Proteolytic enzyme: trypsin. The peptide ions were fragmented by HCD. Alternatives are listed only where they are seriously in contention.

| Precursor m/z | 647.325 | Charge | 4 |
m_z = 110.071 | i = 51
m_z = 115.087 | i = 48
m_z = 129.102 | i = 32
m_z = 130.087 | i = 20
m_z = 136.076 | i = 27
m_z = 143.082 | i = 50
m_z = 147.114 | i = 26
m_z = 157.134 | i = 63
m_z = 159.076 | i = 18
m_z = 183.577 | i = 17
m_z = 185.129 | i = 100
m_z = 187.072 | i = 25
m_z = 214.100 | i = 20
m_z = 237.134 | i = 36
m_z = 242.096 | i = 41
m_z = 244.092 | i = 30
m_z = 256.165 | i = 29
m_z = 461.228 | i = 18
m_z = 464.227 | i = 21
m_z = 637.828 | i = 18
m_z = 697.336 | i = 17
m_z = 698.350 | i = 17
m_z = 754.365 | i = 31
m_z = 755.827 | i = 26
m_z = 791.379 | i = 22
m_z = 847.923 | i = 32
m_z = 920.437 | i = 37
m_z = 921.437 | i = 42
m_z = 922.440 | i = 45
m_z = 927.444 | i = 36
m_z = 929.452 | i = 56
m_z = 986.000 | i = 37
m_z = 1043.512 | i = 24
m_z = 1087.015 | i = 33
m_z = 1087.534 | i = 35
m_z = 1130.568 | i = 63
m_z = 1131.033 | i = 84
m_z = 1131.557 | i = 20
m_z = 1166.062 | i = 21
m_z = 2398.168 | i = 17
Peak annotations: 927.444 y9+; 464.227 y9++; 791.379 y15++; 847.923 y16++ +L; 929.452 y17++ +Y; 986.000 y18++ +L; 1043.512 y19++ +D; 1087.015 y20++ +S; 1166.062 y22++ +AS; 185.129 b2+ +IA; 256.165 b3+ +A; 920.437 y17-H2O++; 157.134 a2+; 115.087 int AA-CO; 143.082 int AA; 159.076 int AS; 110.071 imm(H); 136.076 imm(Y)
Shortlist:
* IAAASSDLYLRPGSEQPGRPGSHGY, 90%
Modifications: none
Theoretical neutral mass: 2585.2623 Da
Explained intensity: 51%
Bond coverage: 9 of 24
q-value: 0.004
Neutral mass: 2585.271 Da
Termini: one end was not made by the enzyme
Residues whose order the peaks leave open: I1-A2, A4-S5, R11-Q16, P17-Y25